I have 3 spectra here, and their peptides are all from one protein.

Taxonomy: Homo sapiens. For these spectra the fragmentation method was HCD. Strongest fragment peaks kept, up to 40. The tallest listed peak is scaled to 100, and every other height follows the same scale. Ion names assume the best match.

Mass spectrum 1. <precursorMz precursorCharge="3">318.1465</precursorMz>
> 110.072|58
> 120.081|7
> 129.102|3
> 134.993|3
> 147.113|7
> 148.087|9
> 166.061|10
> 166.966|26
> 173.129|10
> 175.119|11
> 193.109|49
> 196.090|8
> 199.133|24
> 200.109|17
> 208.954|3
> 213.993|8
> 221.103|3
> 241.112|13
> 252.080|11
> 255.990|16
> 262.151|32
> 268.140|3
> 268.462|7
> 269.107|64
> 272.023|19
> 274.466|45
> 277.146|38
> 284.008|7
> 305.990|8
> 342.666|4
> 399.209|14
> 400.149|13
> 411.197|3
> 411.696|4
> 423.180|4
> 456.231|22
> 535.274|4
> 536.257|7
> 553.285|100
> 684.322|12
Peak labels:
  175.12 y1
  262.15 y2
  399.21 y3
  200.11 y3 2+
  456.23 y4
  553.29 y5
  277.15 y5 2+
  684.32 y6
  342.67 y6 2+
  411.20 y7 2+
  274.47 y7 3+
  269.11 b2
  400.15 b3
  535.27 y5-H2O
  536.26 y5-NH3
  268.14 y5-H2O 2+
  241.11 a2
  423.18 int. HMPG
  110.07 immonium H
ID: MHMPGHSR, 99%

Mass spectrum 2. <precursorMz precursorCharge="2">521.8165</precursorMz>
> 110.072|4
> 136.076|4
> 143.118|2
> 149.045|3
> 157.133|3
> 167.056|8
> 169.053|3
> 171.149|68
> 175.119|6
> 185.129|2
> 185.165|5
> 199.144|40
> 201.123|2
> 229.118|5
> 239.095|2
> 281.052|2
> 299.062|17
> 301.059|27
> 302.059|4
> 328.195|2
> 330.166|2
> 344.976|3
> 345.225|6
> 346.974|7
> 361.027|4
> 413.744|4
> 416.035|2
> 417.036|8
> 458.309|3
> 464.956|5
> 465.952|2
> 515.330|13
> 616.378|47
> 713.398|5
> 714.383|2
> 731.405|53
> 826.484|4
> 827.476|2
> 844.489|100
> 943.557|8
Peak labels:
  175.12 y1
  345.23 y3
  458.31 y4
  515.33 y5
  616.38 y6
  731.41 y7
  844.49 y8
  943.56 y9
  199.14 b2
  328.20 y3-NH3
  713.40 y7-H2O
  714.38 y7-NH3
  826.48 y8-H2O
  413.74 y8-H2O 2+
  171.15 a2
  201.12 int. ID-CO
  229.12 int. ID
  330.17 int. IDT
ID: VVIDTGLGLR, 99%

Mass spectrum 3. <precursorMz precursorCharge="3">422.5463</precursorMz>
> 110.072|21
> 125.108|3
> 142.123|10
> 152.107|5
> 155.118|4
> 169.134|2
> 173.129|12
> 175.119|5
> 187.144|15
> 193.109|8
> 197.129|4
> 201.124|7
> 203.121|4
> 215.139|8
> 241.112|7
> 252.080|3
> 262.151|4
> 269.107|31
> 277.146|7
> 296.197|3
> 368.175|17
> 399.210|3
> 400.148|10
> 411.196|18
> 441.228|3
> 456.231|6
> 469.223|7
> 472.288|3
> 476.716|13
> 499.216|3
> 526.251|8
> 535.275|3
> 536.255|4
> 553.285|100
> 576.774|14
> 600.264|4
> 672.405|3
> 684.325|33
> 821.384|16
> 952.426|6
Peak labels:
  175.12 y1
  262.15 y2
  399.21 y3
  456.23 y4
  553.29 y5
  277.15 y5 2+
  684.33 y6
  821.38 y7
  411.20 y7 2+
  952.43 y8
  476.72 y8 2+
  526.25 y9 2+
  576.77 y10 2+
  215.14 b2
  535.28 y5-H2O
  536.26 y5-NH3
  197.13 b2-H2O
  296.20 b3-H2O
  187.14 a2
  173.13 int. TV-CO
  201.12 int. TV
  241.11 int. MH-CO
  269.11 int. MH
  368.18 int. VMH
  400.15 int. MHM
  469.22 int. TVMH
  499.22 int. VMHM
  110.07 immonium H
ID: LTVMHMPGHSR, 99%

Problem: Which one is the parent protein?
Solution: Acyl-coenzyme A thioesterase MBLAC2 (MBLAC2, Q68D91).

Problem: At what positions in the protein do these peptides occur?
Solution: VVIDTGLGLR (42-51), LTVMHMPGHSR (162-172), MHMPGHSR (165-172).

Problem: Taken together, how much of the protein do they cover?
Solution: Coverage: 21 of 279 residues, 8%.